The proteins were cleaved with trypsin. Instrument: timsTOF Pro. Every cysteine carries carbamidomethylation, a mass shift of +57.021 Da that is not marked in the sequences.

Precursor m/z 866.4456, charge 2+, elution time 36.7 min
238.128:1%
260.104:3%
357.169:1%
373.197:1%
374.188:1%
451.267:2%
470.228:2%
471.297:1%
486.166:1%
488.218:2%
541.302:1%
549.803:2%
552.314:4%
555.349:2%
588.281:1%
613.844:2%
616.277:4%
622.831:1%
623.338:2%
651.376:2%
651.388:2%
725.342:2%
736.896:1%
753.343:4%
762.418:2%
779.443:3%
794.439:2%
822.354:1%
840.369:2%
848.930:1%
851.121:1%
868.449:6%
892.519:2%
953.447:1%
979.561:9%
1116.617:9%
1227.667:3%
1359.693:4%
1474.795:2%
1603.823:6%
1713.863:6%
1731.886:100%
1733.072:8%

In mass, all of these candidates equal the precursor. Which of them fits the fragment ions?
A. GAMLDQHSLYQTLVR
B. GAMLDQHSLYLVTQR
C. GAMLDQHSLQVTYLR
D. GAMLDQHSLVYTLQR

Select C (GAMLDQHSLQVTYLR). Looking at matched b and y ions, we get 15 for A, 15 for B, 18 for C and 15 for D.

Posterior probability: 0.99
Peak identities: 260.104 -> b(3), 373.197 -> b(4), 451.267 -> y(3), 488.218 -> b(5), 549.803 -> y(9)-H2O++, 552.314 -> y(4), 588.281 -> a(6), 613.844 -> y(10)-H2O++, 616.277 -> b(6), 622.831 -> y(10)++, 651.388 -> y(5), 725.342 -> a(7), 736.896 -> y(12)++, 753.343 -> b(7), 762.418 -> y(6)-NH3, 779.443 -> y(6), 822.354 -> b(8)-H2O, 840.369 -> b(8), 892.519 -> y(7), 953.447 -> b(9), 979.561 -> y(8), 1116.617 -> y(9), 1227.667 -> y(10)-NH3, 1359.693 -> y(11), 1603.823 -> y(13), 1731.886 -> precursor